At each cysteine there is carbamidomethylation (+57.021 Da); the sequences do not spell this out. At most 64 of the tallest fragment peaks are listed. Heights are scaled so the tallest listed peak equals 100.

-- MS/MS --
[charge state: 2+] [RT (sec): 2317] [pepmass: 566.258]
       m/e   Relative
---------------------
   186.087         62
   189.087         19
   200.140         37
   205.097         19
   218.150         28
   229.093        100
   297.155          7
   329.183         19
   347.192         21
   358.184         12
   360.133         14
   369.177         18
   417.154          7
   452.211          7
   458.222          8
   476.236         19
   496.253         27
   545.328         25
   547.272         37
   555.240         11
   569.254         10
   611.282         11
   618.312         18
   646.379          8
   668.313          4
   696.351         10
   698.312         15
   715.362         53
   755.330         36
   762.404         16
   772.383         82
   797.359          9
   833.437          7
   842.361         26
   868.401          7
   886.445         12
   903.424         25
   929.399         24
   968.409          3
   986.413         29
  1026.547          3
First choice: (carb)-GQMGPAAEEAK
Chance of being right: 0.90
Modifications: carbamylation on the N-terminus
Chemical formula: C45H74N14O18S
Intensity explained: 58%
Bonds covered: 8 of 10
Measured neutral mass: 1130.501 Da
Residues the ladder does not order: G1-Q2, A10-K11
Peak identities: 218.150 y2+; 347.192 y3+; 476.236 y4+; 547.272 y5+; 618.312 y6+; 715.362 y7+; 358.184 y7++; 772.383 y8+; 903.424 y9+; 452.211 y9++; 229.093 b2+; 360.133 b3+; 417.154 b4+; 200.140 y2-H2O+; 329.183 y3-H2O+; 458.222 y4-H2O+; 297.155 int(GPAA); 369.177 int(PAAE); 569.254 int(PAAEEA)

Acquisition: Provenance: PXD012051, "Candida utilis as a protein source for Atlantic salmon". Species sampled: Salmo salar. Sample conditions: material: blood plasma. The digesting enzyme was trypsin. MS instrument: Q Exactive.